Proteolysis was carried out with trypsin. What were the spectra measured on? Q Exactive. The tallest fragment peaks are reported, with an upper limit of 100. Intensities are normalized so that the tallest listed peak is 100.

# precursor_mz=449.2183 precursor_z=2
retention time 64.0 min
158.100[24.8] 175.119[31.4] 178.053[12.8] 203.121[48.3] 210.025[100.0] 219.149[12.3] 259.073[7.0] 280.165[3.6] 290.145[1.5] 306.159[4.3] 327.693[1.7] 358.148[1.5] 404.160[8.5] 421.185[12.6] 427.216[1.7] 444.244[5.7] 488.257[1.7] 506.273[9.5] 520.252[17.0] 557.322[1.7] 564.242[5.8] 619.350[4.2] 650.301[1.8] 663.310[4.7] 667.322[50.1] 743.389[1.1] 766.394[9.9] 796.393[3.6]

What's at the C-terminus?
That is arginine (R).

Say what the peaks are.
175.12  y1
290.15  y2
421.19  y3
520.25  y4
667.32  y5
766.39  y6
404.16  y3-NH3
650.30  y5-NH3
203.12  a2

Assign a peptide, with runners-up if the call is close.
MVFVMDR
Estimated confidence: 99%
Alternatives: none found

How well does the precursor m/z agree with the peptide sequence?
The deviation from the calculated m/z of 449.2197 is -3.1 ppm.

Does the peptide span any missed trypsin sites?
None were missed.